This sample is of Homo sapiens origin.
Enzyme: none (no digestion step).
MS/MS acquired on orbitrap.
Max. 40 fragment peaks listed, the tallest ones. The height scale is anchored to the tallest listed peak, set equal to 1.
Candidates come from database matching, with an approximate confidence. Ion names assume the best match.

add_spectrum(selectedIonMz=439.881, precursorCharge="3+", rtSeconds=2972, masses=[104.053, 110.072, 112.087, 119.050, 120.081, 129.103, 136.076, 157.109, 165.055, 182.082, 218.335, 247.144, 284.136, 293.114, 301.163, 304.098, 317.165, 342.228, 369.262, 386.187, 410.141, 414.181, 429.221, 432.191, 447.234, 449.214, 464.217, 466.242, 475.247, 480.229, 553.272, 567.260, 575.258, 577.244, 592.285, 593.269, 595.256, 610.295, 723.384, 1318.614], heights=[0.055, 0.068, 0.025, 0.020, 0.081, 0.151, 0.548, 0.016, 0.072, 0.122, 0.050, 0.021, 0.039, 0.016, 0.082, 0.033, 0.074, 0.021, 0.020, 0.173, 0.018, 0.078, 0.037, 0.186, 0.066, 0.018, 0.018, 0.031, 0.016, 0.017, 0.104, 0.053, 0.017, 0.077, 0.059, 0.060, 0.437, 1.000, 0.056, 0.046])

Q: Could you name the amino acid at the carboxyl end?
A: Tyrosine, Y.

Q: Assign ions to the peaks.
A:
m/z 182.082: y(1)
m/z 466.242: y(3)
m/z 553.272: y(4)
m/z 610.295: y(5)
m/z 723.384: y(6)
m/z 317.165: b(3)
m/z 432.191: b(4)
m/z 595.256: b(5)
m/z 293.114: y(2)-NH3
m/z 449.214: y(3)-NH3
m/z 592.285: y(5)-H2O
m/z 593.269: y(5)-NH3
m/z 414.181: b(4)-H2O
m/z 577.244: b(5)-H2O
m/z 567.260: a(5)
m/z 301.163: internal GSR
m/z 304.098: internal GMD
m/z 410.141: internal MDY
m/z 429.221: internal GSRQ
m/z 104.053: immonium M
m/z 112.087: immonium R-NH3
m/z 136.076: immonium Y

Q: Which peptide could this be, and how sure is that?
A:
#1 KGMDYLGSRQY	99%